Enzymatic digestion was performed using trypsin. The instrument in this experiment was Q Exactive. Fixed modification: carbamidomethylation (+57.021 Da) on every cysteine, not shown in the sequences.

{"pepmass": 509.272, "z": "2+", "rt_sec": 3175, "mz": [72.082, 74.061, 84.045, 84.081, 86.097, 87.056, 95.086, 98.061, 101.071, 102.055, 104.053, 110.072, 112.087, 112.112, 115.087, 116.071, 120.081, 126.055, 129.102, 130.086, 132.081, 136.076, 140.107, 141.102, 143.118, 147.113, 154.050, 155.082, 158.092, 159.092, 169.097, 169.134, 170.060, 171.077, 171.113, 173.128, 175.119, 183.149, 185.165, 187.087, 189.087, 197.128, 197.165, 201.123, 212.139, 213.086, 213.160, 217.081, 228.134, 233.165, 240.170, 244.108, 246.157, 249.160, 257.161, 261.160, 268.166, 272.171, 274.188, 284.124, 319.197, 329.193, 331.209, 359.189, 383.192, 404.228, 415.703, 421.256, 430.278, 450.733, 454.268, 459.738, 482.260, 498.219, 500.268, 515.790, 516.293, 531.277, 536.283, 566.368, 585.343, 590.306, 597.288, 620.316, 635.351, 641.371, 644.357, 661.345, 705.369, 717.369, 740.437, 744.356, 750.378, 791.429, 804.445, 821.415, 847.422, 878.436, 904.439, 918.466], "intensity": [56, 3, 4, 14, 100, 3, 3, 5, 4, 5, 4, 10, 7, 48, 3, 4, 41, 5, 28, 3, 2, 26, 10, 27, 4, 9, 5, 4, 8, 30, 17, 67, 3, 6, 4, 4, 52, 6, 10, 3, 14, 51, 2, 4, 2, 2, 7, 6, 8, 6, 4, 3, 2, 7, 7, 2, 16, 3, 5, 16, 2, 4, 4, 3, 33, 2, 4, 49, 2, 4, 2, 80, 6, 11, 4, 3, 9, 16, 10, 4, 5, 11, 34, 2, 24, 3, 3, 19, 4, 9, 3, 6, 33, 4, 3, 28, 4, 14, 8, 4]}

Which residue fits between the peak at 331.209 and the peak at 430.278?
Difference 99.069, in line with valine (V) (residue mass 99.068).

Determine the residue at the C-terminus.
R, arginine.

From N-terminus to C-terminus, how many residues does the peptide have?
Residues: 9.

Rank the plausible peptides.
* LGWACVGVR (confidence 90%)

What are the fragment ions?
y1 at 175.119, y2 at 274.188, y3 at 331.209, y4 at 430.278, y5 at 590.306, y6 at 661.345, y7 at 847.422, y8 at 904.439, b2 at 171.113, b7 at 744.356, y1-NH3 at 158.092, y2-NH3 at 257.161, y7-NH3^2 at 415.703, a2 at 143.118, a3 at 329.193, precursor-H2O^2 at 500.268, V immonium at 72.082, L/I immonium at 86.097, R-NH3 immonium at 112.087, W immonium at 159.092

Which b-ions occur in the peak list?
b2 and b7.

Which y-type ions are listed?
y1, y2, y3, y4, y5, y6, y7 and y8.